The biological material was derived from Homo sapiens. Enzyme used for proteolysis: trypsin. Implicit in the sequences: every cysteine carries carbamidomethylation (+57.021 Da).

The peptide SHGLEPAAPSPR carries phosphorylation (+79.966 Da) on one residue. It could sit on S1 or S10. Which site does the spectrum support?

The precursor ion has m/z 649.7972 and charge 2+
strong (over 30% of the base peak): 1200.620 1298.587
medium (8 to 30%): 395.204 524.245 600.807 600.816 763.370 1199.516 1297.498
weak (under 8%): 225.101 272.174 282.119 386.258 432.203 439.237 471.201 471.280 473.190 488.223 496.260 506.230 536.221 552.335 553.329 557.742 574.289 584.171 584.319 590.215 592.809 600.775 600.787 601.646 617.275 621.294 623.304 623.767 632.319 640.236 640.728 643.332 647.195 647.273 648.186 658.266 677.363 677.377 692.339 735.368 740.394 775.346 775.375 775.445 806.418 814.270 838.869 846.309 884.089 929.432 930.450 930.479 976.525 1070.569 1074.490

The site of modification is S10; the peptide is SHGLEPAAPS[Phospho]PR. The modification must be on S10, not on S1, to fit b(4) at 395.204, b(5) at 524.245 and b(8) at 763.370.

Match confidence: 0.99
Interpreted peaks: p 1298.587 | p-H3PO4++ 600.807 | b(5) 524.245 | b(8) 763.370 | b(4) 395.204 | y(7) 775.346 | y(8)-H3PO4 806.418 | y(10)-H3PO4 976.525 | y(2) 272.174 | b(5)-H2O 506.230 | y(7)-H3PO4 677.377 | b(7) 692.339 | b(10)-H3PO4 929.432 | b(3) 282.119 | b(2) 225.101 | y(10) 1074.490 | y(4) 536.221 | b(6) 621.294